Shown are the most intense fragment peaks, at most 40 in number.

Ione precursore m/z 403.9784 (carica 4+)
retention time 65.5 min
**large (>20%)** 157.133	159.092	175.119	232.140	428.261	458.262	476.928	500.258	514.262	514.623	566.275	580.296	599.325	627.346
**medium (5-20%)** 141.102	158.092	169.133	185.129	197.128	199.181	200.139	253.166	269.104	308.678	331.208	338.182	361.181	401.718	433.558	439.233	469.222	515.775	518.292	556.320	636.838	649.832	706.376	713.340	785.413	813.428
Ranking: {"ALLREDLWVREGR": "firm"}
Chemical formula: C71H117N23O20; Explained intensity: 68%; Bonds covered: 11 of 12; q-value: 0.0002; Protein: N-acetylglucosamine-6-phosphate deacetylase (AMDHD2, A0A9L0S8K8)
Fragment annotation: 157.133: a2; 158.092: y1-NH3; 159.092: imm(W); 175.119: y1; 185.129: b2; 232.140: y2; 308.678: y5++; 361.181: y3; 401.718: y6++; 439.233: y10+++; 458.262: y7++; 476.928: y11+++; 500.258: y4-NH3; 514.262: int(LRED); 514.623: y12+++; 515.775: y8++; 580.296: y9++; 599.325: y5-NH3; 649.832: y10-NH3++; 706.376: y11-NH3++

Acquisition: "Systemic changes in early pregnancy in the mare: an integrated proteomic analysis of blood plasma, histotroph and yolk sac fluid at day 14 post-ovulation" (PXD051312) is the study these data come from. The sample originates from Equus caballus. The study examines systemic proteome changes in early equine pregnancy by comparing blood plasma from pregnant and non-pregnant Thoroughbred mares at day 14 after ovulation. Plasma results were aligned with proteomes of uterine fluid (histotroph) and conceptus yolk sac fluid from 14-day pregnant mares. For digestion, trypsin was used. Which fragmentation method? HCD.